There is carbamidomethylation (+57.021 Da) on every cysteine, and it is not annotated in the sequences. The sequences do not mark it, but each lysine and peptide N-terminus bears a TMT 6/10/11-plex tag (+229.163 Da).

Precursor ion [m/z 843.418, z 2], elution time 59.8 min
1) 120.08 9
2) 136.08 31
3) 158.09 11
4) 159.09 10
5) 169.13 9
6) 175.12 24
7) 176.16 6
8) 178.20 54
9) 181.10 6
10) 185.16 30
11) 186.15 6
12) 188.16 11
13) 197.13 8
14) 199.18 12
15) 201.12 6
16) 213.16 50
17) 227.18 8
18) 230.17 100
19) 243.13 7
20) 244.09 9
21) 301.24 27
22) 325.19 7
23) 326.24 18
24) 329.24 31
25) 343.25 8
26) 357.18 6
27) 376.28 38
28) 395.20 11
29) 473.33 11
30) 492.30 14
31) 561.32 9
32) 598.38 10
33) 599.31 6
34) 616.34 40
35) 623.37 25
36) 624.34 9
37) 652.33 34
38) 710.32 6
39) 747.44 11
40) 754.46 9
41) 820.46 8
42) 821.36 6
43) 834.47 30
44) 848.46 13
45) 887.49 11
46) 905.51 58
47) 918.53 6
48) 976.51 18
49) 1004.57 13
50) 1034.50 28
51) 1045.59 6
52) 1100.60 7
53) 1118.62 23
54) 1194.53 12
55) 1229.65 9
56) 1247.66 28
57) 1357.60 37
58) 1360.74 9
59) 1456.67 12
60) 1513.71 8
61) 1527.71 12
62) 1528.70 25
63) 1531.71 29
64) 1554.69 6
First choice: VYCPVQWEYGR (0.99)
Mods: only the fixed ones | Chemical formula: C75[13C]4H113N18[15N]O20S | Calculated mass: 1684.8235 Da | Residues the ladder does not order: P4-V5, W7-E8, Y9-G10
Fragment assignments: {"cleaved tag": 230.17, "y10": 1357.60, "b3": 652.33, "b1": 329.24, "immonium Y": 136.08, "y8": 1034.50, "a1": 301.24, "y1": 175.12, "b6": 976.51, "b2": 492.30, "b5": 848.46, "y9": 1194.53, "y1-NH3": 158.09, "y3": 395.20, "immonium W": 159.09, "a3": 624.34, "a5": 820.46, "internal PVQ": 325.19, "y5": 710.32, "y6-NH3": 821.36}

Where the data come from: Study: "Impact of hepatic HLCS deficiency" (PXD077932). The sample was prepared from Mus musculus. Recorded for this sample: run type: fraction series; material: liver; genotype: Hlcs floxed; time: 24 h fasted; tmt mix: eGFP-injected control and iCre-injected Hlcs liver knockout; fraction: 5. Digestion was done with trypsin. Peptides were fragmented with HCD and the spectra were recorded on Orbitrap Fusion Lumos.